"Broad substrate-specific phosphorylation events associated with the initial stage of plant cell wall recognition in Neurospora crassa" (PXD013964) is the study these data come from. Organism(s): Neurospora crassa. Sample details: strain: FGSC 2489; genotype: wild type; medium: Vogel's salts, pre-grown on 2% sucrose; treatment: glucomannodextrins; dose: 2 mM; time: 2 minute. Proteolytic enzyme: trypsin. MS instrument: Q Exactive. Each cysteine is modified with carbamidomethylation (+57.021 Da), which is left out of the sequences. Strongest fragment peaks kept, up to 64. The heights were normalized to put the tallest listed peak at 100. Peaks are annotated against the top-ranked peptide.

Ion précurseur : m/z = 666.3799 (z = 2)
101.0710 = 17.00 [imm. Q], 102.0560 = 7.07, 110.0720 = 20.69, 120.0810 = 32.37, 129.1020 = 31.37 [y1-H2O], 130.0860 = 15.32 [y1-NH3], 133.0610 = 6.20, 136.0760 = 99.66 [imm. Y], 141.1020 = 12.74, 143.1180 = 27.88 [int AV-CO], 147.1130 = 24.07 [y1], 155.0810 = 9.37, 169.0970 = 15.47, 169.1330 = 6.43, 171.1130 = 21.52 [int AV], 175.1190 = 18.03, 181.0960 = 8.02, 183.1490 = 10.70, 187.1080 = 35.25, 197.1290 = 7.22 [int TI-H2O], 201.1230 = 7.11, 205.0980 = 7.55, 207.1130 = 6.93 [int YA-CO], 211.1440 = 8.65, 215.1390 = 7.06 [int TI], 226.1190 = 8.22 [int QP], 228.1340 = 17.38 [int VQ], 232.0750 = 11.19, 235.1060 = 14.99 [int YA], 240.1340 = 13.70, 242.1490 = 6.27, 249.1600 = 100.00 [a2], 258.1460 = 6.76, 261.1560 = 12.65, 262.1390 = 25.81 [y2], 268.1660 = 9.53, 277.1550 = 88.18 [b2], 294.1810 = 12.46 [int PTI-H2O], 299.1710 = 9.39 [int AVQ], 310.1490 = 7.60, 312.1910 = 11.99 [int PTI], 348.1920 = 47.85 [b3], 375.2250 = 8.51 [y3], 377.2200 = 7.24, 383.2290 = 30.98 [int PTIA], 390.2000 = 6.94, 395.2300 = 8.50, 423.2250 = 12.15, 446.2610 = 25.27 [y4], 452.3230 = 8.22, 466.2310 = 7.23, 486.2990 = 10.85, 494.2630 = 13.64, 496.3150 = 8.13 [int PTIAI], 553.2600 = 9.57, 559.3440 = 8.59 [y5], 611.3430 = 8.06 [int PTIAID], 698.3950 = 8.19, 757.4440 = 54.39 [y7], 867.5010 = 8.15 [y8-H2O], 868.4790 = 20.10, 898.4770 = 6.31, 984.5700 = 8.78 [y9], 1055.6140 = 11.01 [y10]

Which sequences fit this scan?
IYAVQPTIAIDK (prob. 0.99)

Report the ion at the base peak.
m/z 249.1600 is due to a2, that is, the first 2 residues (IY), charge 1+, minus CO.

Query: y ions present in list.
y1, y2, y3, y4, y5, y7, y9 and y10.

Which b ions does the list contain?
b2 and b3.